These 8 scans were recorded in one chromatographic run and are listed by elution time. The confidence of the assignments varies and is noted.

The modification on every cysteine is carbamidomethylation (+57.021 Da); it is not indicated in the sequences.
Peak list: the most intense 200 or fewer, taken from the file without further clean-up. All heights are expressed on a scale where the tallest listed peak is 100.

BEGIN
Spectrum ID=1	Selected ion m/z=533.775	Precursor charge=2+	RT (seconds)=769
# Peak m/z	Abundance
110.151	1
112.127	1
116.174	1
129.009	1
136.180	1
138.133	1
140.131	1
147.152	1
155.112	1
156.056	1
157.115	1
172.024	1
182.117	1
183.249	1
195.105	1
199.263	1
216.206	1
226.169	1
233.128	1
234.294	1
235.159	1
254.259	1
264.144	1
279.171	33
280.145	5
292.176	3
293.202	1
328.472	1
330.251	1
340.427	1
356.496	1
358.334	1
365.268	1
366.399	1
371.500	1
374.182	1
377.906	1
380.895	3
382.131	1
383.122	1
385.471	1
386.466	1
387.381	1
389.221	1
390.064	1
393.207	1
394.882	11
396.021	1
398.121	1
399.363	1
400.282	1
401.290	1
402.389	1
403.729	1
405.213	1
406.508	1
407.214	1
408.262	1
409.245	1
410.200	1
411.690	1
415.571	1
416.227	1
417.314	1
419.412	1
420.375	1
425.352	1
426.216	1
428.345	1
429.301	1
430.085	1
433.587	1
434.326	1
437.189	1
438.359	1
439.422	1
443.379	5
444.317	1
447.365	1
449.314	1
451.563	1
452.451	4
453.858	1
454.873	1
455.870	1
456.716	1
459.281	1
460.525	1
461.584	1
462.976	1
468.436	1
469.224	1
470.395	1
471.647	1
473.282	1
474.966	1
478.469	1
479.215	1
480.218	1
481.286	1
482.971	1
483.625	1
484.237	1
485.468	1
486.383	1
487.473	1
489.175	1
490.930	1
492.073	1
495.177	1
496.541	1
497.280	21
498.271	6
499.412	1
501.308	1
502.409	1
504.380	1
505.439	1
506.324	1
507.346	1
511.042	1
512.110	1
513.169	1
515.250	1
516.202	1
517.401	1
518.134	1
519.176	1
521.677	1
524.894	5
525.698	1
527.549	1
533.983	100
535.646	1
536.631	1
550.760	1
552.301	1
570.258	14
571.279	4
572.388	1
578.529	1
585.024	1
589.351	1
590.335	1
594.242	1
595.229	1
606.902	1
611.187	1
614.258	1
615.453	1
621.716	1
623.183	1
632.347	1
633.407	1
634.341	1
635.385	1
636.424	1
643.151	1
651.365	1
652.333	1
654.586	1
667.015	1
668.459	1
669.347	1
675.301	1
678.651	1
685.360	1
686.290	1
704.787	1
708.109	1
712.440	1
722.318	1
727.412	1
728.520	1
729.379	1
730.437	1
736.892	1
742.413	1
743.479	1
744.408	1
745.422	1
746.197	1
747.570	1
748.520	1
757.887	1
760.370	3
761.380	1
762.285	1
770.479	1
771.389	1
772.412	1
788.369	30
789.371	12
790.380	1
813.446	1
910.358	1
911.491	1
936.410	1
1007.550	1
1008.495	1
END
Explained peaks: 570.258 y5 | 497.280 b4 | 651.365 b6 | 634.341 b6-NH3 | 771.389 b7-NH3 | 226.169 a2
Proposed sequence: RPKDPGHPY (0.60)

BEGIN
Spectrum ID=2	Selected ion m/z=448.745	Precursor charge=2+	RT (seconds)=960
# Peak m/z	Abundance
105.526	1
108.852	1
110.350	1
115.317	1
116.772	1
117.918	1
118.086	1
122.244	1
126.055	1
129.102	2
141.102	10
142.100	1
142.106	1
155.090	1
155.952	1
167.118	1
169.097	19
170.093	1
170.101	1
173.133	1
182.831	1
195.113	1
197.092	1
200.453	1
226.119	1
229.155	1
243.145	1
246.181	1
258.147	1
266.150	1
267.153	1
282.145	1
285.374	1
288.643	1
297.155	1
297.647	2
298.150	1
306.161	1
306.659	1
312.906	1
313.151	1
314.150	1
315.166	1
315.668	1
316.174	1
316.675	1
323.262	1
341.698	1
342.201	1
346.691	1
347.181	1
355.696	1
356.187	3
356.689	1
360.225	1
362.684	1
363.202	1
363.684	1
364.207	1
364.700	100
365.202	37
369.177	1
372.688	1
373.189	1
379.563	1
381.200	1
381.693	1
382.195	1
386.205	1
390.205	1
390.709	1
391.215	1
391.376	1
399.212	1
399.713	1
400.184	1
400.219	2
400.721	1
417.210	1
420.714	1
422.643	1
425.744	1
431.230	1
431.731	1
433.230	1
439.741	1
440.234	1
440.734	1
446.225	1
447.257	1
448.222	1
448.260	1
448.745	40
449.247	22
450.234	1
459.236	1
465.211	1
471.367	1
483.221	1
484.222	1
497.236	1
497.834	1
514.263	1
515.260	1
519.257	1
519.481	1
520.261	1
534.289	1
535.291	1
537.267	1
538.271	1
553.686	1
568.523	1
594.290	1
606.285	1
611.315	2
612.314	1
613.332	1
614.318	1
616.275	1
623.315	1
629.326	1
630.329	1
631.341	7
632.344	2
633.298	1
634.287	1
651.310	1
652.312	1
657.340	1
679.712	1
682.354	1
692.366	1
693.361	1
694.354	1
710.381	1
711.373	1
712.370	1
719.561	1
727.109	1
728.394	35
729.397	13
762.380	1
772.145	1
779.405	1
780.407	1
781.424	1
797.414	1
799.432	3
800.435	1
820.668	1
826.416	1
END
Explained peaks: 118.086 y1 | 246.181 y2 | 360.225 y3 | 534.289 y5 | 631.341 y6 | 316.174 y6++ | 728.394 y7 | 364.700 y7++ | 799.432 y8 | 400.219 y8++ | 169.097 b2 | 266.150 b3 | 363.202 b4 | 537.267 b6 | 651.310 b7 | 779.405 b8 | 390.205 b8++ | 229.155 y2-NH3 | 613.332 y6-H2O | 614.318 y6-NH3 | 710.381 y7-H2O | 711.373 y7-NH3 | 355.696 y7-H2O++ | 356.187 y7-NH3++ | 781.424 y8-H2O | 519.257 b6-H2O | 633.298 b7-H2O | 634.287 b7-NH3 | 762.380 b8-NH3 | 381.200 b8-H2O++ | 381.693 b8-NH3++ | 141.102 a2 | 623.315 a7 | 439.741 prec-H2O++ | 440.234 prec-NH3++ | 448.745 prec++ | 167.118 int PP-CO | 195.113 int PP | 243.145 int NK | 282.145 int PPS | 369.177 int PPSS | 417.210 int SSNK | 483.221 int PPSSN | 514.263 int PSSNK | 611.315 int PPSSNK | 142.106 a2 iso1 | 170.101 b2 iso1 | 267.153 b3 iso1 | 316.675 y6++ iso1 | 356.689 y7-NH3++ iso1 | 364.207 b4 iso1 | 365.202 y7++ iso1 | 382.195 b8-NH3++ iso1 | 390.709 b8++ iso1 | 400.721 y8++ iso1 | 440.734 prec-NH3++ iso1 | 449.247 prec++ iso1 | 484.222 int PPSSN iso1 | 520.261 b6-H2O iso1 | 535.291 y5 iso1 | 538.271 b6 iso1 | 612.314 int PPSSNK iso1 | 632.344 y6 iso1 | 652.312 b7 iso1 | 712.370 y7-NH3 iso1 | 729.397 y7 iso1 | 780.407 b8 iso1 | 800.435 y8 iso1
Proposed sequence: PAPPSSNKV (0.99)
Backbone bonds with an ion: 7 of 8

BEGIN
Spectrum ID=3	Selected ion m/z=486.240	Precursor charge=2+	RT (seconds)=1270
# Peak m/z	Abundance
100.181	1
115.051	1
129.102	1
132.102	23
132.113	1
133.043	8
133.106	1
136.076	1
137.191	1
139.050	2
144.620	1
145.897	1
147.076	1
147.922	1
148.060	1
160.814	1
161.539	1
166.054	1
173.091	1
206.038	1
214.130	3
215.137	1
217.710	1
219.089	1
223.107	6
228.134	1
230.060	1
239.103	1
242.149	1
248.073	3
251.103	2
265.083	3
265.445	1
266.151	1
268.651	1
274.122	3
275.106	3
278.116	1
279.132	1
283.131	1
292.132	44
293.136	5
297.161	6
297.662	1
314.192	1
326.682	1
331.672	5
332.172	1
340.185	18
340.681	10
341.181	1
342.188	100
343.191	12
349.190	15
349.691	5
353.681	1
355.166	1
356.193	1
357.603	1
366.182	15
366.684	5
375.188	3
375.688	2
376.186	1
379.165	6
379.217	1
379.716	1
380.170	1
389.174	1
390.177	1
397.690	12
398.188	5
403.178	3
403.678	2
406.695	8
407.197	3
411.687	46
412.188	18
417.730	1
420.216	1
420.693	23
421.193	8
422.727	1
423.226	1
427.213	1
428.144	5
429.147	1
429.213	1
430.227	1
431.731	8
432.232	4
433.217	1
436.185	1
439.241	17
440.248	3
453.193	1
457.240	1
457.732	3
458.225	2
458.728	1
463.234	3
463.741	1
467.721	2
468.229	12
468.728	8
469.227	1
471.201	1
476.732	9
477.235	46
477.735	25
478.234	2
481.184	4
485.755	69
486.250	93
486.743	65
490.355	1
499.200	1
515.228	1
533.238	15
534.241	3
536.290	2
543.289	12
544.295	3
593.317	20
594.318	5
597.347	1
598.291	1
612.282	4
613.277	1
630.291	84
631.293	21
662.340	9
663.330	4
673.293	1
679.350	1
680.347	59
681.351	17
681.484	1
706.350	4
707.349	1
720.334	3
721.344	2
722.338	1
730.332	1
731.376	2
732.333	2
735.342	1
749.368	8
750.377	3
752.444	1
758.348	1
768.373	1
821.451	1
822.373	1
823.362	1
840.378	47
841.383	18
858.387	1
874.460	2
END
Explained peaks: 132.102 y1 | 292.132 y2 | 379.165 y3 | 436.185 y4 | 533.238 y5 | 630.291 y6 | 758.348 y7 | 214.130 b2 | 342.188 b3 | 439.241 b4 | 536.290 b5 | 268.651 b5++ | 593.317 b6 | 297.161 b6++ | 680.347 b7 | 340.681 b7++ | 840.378 b8 | 420.693 b8++ | 274.122 y2-H2O | 515.228 y5-H2O | 612.282 y6-H2O | 662.340 b7-H2O | 331.672 b7-H2O++ | 822.373 b8-H2O | 411.687 b8-H2O++ | 314.192 a3 | 477.235 prec-H2O++ | 499.200 int PPGSC | 133.043 C(cam) immonium | 133.106 y1 iso1 | 293.136 y2 iso1 | 297.662 b6++ iso1 | 332.172 b7-H2O++ iso1 | 341.181 b7++ iso1 | 343.191 b3 iso1 | 380.170 y3 iso1 | 412.188 b8-H2O++ iso1 | 421.193 b8++ iso1 | 440.248 b4 iso1 | 477.735 prec-H2O++ iso1 | 478.234 prec-H2O++ iso2 | 534.241 y5 iso1 | 594.318 b6 iso1 | 631.293 y6 iso1 | 681.351 b7 iso1 | 841.383 b8 iso1
Proposed sequence: RGQPPGSCL (0.99)
Backbone bonds with an ion: 7 of 8

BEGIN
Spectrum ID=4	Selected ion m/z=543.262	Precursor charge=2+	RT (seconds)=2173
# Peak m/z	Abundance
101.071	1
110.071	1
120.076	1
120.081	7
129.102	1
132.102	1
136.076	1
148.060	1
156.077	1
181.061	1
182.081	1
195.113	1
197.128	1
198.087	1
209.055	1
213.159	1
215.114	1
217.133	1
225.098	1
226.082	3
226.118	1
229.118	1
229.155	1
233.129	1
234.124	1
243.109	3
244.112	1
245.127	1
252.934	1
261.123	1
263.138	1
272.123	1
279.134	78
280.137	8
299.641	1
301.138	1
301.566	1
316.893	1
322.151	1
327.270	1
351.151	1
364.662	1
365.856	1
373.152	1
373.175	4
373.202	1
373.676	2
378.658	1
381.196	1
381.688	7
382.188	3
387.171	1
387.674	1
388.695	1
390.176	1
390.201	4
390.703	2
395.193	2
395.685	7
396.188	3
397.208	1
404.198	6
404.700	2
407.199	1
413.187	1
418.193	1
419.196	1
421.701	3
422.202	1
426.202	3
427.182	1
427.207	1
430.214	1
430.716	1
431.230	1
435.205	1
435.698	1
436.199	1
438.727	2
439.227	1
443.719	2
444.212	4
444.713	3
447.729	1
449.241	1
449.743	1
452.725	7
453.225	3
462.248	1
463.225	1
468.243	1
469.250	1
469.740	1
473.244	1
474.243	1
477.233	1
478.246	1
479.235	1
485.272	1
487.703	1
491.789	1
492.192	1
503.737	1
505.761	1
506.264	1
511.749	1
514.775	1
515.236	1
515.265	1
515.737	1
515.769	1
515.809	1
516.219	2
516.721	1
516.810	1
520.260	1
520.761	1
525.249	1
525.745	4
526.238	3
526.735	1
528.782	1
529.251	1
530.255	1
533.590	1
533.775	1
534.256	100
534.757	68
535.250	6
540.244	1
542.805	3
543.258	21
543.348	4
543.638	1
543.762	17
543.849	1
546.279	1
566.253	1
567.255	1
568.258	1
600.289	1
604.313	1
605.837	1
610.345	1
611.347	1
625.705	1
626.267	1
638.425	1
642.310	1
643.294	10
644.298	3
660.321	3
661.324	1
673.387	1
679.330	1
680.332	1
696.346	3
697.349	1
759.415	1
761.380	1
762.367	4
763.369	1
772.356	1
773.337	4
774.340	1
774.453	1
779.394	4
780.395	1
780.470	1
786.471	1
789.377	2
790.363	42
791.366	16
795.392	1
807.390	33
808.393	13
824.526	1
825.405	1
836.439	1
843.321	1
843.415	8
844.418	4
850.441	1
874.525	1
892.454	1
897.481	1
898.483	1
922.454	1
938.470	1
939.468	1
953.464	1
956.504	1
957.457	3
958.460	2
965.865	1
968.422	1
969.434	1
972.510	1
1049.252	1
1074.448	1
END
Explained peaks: 182.081 y1 | 279.134 y2 | 426.202 y3 | 540.244 y4 | 696.346 y5 | 843.415 y6 | 957.457 y7 | 479.235 y7++ | 243.109 b2 | 390.176 b3 | 546.279 b4 | 660.321 b5 | 807.390 b6 | 404.198 b6++ | 452.725 b7++ | 261.123 y2-H2O | 225.098 b2-H2O | 226.082 b2-NH3 | 373.152 b3-NH3 | 529.251 b4-NH3 | 642.310 b5-H2O | 643.294 b5-NH3 | 322.151 b5-NH3++ | 789.377 b6-H2O | 790.363 b6-NH3 | 395.193 b6-H2O++ | 395.685 b6-NH3++ | 443.719 b7-H2O++ | 444.212 b7-NH3++ | 101.071 a1 | 215.114 a2 | 779.394 a6 | 534.256 prec-H2O++ | 543.258 prec++ | 217.133 int FP-CO | 245.127 int FP | 120.081 F immonium | 136.076 Y immonium | 244.112 b2 iso1 | 280.137 y2 iso1 | 396.188 b6-NH3++ iso1 | 404.700 b6++ iso1 | 427.207 y3 iso1 | 444.713 b7-NH3++ iso1 | 453.225 b7++ iso1 | 530.255 b4-NH3 iso1 | 534.757 prec-H2O++ iso1 | 543.762 prec++ iso1 | 644.298 b5-NH3 iso1 | 661.324 b5 iso1 | 697.349 y5 iso1 | 780.395 a6 iso1 | 791.366 b6-NH3 iso1 | 808.393 b6 iso1 | 844.418 y6 iso1 | 958.460 y7 iso1
Proposed sequence: QNFRNFPY (0.99)
Backbone bonds with an ion: 7 of 7

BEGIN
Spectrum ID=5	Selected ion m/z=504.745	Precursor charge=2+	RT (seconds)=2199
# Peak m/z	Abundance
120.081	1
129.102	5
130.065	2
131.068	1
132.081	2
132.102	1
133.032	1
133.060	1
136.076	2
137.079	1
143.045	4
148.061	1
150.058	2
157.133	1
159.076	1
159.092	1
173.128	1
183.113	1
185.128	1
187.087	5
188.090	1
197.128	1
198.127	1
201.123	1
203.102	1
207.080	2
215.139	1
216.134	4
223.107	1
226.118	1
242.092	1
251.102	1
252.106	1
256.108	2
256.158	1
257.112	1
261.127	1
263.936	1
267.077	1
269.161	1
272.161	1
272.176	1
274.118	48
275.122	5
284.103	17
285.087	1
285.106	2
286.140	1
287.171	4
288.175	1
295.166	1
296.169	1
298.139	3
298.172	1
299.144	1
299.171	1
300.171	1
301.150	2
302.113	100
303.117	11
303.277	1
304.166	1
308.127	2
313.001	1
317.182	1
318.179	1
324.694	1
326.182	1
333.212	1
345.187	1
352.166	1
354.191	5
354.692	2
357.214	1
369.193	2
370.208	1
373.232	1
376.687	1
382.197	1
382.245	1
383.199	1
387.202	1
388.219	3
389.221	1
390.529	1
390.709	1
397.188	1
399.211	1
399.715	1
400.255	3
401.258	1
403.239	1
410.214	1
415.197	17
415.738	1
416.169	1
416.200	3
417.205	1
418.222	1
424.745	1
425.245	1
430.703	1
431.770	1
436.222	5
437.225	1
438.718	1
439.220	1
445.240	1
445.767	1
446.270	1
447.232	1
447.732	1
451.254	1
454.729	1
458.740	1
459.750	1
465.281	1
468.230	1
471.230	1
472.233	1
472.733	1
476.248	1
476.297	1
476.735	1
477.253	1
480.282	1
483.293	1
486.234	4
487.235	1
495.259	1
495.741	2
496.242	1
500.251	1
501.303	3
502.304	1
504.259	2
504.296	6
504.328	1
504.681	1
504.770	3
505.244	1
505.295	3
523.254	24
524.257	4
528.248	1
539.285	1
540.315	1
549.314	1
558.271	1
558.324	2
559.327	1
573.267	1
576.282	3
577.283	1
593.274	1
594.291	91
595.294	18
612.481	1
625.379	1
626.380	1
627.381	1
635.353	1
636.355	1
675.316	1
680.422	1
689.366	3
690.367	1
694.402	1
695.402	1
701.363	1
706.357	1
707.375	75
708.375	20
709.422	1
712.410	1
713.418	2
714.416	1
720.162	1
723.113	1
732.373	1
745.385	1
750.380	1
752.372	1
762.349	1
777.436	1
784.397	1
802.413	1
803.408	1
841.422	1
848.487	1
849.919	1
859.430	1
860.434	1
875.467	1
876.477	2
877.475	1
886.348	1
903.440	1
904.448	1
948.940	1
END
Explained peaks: 150.058 y1 | 207.080 y2 | 308.127 y3 | 436.222 y4 | 523.254 y5 | 594.291 y6 | 707.375 y7 | 354.191 y7++ | 447.232 y8++ | 302.113 b2 | 415.197 b3 | 486.234 b4 | 573.267 b5 | 701.363 b6 | 802.413 b7 | 859.430 b8 | 576.282 y6-H2O | 689.366 y7-H2O | 345.187 y7-H2O++ | 438.718 y8-NH3++ | 284.103 b2-H2O | 397.188 b3-H2O | 784.397 b7-H2O | 841.422 b8-H2O | 274.118 a2 | 387.202 a3 | 495.741 prec-H2O++ | 157.133 int IA-CO | 159.076 int AS | 185.128 int IA | 216.134 int SK | 269.161 int ASK-H2O | 272.161 int IAS | 272.176 int WI-CO | 287.171 int ASK | 299.171 int SKT-H2O | 300.171 int WI | 317.182 int SKT | 388.219 int ASKT | 400.255 int IASK | 159.092 W immonium | 275.122 a2 iso1 | 285.106 b2-H2O iso1 | 288.175 int ASK iso1 | 303.117 b2 iso1 | 354.692 y7++ iso1 | 389.221 int ASKT iso1 | 401.258 int IASK iso1 | 416.200 b3 iso1 | 417.205 b3 iso2 | 437.225 y4 iso1 | 439.220 y8-NH3++ iso1 | 447.732 y8++ iso1 | 487.235 b4 iso1 | 496.242 prec-H2O++ iso1 | 524.257 y5 iso1 | 577.283 y6-H2O iso1 | 595.294 y6 iso1 | 690.367 y7-H2O iso1 | 708.375 y7 iso1 | 860.434 b8 iso1
Proposed sequence: DWIASKTGM (0.99)
Backbone bonds with an ion: 8 of 8

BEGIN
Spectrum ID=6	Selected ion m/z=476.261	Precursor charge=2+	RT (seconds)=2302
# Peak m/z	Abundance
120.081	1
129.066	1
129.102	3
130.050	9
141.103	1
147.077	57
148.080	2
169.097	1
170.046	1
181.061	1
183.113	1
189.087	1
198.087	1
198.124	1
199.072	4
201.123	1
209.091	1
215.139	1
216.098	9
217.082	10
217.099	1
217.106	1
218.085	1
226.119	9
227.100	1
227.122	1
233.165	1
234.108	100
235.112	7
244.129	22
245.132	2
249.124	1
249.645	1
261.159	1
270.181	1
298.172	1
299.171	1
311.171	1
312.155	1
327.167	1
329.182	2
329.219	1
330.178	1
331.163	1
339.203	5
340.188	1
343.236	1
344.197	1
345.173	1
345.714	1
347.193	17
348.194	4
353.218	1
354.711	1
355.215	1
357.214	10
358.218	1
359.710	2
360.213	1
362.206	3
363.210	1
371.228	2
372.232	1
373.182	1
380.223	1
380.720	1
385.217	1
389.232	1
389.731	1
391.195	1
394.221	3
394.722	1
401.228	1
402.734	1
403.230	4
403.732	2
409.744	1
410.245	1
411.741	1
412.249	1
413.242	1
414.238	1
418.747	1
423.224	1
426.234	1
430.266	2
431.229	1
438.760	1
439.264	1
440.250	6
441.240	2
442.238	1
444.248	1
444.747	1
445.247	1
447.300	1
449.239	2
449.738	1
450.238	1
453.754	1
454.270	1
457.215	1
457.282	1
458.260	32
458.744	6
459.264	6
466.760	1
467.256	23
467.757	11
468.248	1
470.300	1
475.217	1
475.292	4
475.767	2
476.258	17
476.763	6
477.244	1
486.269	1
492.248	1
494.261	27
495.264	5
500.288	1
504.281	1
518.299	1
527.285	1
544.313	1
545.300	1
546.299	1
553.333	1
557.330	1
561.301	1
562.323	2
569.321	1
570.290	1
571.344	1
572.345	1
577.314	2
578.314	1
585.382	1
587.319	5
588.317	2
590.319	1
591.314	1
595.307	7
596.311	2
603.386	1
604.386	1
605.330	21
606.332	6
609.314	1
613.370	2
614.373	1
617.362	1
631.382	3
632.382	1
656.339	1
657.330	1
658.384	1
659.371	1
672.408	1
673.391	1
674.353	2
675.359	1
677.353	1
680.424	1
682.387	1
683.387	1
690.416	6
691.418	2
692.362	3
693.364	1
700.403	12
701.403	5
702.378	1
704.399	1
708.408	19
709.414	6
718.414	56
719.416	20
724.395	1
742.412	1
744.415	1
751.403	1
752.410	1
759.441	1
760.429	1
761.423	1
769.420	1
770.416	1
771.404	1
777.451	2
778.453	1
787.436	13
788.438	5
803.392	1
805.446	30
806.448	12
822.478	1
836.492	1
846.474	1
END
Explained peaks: 147.077 y1 | 234.108 y2 | 347.193 y3 | 494.261 y4 | 595.307 y5 | 836.492 y7 | 418.747 y7++ | 244.129 b2 | 357.214 b3 | 458.260 b4 | 605.330 b5 | 718.414 b6 | 359.710 b6++ | 805.446 b7 | 403.230 b7++ | 129.066 y1-H2O | 130.050 y1-NH3 | 216.098 y2-H2O | 217.082 y2-NH3 | 329.182 y3-H2O | 409.744 y7-H2O++ | 226.119 b2-H2O | 227.100 b2-NH3 | 339.203 b3-H2O | 340.188 b3-NH3 | 440.250 b4-H2O | 587.319 b5-H2O | 700.403 b6-H2O | 787.436 b7-H2O | 394.221 b7-H2O++ | 329.219 a3 | 430.266 a4 | 690.416 a6 | 777.451 a7 | 467.256 prec-H2O++ | 476.258 prec++ | 183.113 int LS-H2O | 201.123 int LS | 215.139 int LT | 233.165 int FL-CO | 249.124 int TF | 261.159 int FL | 343.236 int KLT | 344.197 int LTF-H2O | 348.194 int FLS | 362.206 int LTF | 449.239 int TFLS | 475.292 int LTFL | 120.081 F immonium | 148.080 y1 iso1 | 217.099 y2-H2O iso1 | 218.085 y2-NH3 iso1 | 227.122 b2-H2O iso1 | 235.112 y2 iso1 | 245.132 b2 iso1 | 358.218 b3 iso1 | 360.213 b6++ iso1 | 363.210 int LTF iso1 | 394.722 b7-H2O++ iso1 | 403.732 b7++ iso1 | 410.245 y7-H2O++ iso1 | 459.264 b4 iso1 | 467.757 prec-H2O++ iso1 | 476.763 prec++ iso1 | 495.264 y4 iso1 | 588.317 b5-H2O iso1 | 596.311 y5 iso1 | 606.332 b5 iso1 | 691.418 a6 iso1 | 701.403 b6-H2O iso1 | 719.416 b6 iso1 | 778.453 a7 iso1 | 788.438 b7-H2O iso1 | 806.448 b7 iso1
Proposed sequence: DKLTFLSQ (0.99)
Backbone bonds with an ion: 7 of 7

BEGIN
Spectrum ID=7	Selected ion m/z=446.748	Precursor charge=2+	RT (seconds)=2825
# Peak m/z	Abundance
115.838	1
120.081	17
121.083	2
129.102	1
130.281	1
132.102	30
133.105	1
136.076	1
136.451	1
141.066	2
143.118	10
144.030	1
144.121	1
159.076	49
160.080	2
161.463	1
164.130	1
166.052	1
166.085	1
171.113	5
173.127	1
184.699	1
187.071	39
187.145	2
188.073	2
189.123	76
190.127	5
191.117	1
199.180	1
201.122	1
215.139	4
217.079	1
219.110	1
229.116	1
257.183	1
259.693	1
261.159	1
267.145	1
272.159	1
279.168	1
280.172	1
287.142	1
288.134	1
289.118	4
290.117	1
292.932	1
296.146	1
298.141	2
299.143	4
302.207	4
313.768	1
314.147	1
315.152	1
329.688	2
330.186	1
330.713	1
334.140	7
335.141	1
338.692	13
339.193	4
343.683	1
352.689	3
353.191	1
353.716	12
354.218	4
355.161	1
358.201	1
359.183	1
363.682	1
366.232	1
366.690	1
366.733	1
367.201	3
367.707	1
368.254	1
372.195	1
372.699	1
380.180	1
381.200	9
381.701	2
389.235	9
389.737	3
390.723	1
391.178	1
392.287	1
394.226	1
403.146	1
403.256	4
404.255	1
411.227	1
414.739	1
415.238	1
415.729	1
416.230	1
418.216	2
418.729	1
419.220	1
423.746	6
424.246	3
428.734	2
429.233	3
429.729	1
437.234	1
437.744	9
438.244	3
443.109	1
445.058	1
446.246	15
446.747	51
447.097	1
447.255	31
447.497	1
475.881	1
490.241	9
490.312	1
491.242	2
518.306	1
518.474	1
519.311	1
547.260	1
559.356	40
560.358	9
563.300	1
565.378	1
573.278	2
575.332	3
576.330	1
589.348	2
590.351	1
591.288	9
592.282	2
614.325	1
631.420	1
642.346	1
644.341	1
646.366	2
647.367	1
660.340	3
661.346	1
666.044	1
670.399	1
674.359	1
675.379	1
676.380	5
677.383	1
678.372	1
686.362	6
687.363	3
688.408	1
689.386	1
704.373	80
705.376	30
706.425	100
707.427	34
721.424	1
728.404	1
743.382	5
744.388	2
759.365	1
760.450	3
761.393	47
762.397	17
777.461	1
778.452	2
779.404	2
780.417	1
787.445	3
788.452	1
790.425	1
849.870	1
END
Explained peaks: 132.102 y1 | 189.123 y2 | 302.207 y3 | 403.256 y4 | 559.356 y5 | 706.425 y6 | 353.716 y6++ | 777.461 y7 | 389.235 y7++ | 187.071 b2 | 334.140 b3 | 490.241 b4 | 591.288 b5 | 296.146 b5++ | 704.373 b6 | 352.689 b6++ | 761.393 b7 | 381.200 b7++ | 171.113 y2-H2O | 688.408 y6-H2O | 573.278 b5-H2O | 287.142 b5-H2O++ | 686.362 b6-H2O | 343.683 b6-H2O++ | 743.382 b7-H2O | 372.195 b7-H2O++ | 159.076 a2 | 676.380 a6 | 437.744 prec-H2O++ | 446.747 prec++ | 187.145 int TL-CO | 215.139 int TL | 272.159 int TLG | 518.306 int FRTL | 120.081 F immonium | 121.083 F immonium iso1 | 133.105 y1 iso1 | 160.080 a2 iso1 | 188.073 b2 iso1 | 190.127 y2 iso1 | 335.141 b3 iso1 | 353.191 b6++ iso1 | 354.218 y6++ iso1 | 372.699 b7-H2O++ iso1 | 381.701 b7++ iso1 | 389.737 y7++ iso1 | 438.244 prec-H2O++ iso1 | 491.242 b4 iso1 | 519.311 int FRTL iso1 | 560.358 y5 iso1 | 677.383 a6 iso1 | 687.363 b6-H2O iso1 | 705.376 b6 iso1 | 707.427 y6 iso1 | 744.388 b7-H2O iso1 | 762.397 b7 iso1
Proposed sequence: DAFRTLGL (0.99)
Backbone bonds with an ion: 7 of 7

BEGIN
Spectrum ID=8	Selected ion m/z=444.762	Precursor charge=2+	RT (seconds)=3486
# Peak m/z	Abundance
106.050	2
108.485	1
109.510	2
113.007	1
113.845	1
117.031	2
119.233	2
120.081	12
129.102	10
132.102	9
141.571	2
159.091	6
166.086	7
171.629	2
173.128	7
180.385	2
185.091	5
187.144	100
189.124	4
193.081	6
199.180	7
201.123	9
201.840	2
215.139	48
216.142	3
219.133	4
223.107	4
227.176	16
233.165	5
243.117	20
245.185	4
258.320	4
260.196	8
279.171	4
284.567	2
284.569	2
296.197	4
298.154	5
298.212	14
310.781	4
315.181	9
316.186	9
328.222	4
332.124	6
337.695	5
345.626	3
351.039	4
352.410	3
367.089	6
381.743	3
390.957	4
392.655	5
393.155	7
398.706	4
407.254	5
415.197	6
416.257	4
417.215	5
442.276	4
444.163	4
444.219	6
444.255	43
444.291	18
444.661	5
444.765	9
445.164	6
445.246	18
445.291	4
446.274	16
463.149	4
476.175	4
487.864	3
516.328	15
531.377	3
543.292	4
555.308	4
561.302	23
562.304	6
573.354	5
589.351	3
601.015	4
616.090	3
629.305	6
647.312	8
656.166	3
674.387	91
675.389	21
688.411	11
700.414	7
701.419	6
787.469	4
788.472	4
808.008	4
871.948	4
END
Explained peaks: 132.102 y1 | 260.196 y2 | 561.302 y4 | 674.387 y5 | 337.695 y5++ | 787.469 y6 | 215.139 b2 | 328.222 b3 | 543.292 y4-H2O | 187.144 a2 | 444.765 prec++ | 199.180 int LI-CO | 227.176 int LI | 315.181 int WK | 415.197 int IDW | 159.091 W immonium | 216.142 b2 iso1 | 562.304 y4 iso1 | 675.389 y5 iso1 | 788.472 y6 iso1
Proposed sequence: TLIDWKI (0.98)
Backbone bonds with an ion: 5 of 6

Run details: The spectra were recorded with HCD fragmentation. Sample: chemically synthesised peptides.